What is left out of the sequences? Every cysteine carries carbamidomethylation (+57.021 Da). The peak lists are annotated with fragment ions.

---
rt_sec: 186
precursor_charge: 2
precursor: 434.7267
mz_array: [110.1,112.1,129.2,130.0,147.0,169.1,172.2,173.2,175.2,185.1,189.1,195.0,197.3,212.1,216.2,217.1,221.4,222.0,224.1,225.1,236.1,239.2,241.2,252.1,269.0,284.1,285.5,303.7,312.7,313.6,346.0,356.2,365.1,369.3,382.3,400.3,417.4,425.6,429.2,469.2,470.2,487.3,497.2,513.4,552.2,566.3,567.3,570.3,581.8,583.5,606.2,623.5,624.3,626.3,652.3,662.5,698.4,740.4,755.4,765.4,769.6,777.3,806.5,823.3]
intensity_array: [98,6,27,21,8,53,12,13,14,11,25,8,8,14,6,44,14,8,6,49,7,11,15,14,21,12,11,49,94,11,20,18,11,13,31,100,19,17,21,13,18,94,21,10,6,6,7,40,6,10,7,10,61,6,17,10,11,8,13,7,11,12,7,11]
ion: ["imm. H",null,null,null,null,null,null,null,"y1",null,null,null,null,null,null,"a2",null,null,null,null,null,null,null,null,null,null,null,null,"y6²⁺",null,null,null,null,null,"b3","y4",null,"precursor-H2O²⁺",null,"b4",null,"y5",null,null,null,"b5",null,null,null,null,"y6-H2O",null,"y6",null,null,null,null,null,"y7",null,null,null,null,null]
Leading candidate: LMHSPAGR, probability 0.99
Modified residues: none
Explained intensity: 44%
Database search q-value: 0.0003
Precursor neutral mass: 867.439 Da
Order taken from the database: A6-G7

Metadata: Digestion was done with trypsin. Acquisition was done on Orbitrap Fusion Lumos. MS2 resolution: low (0.5 m/z tolerance).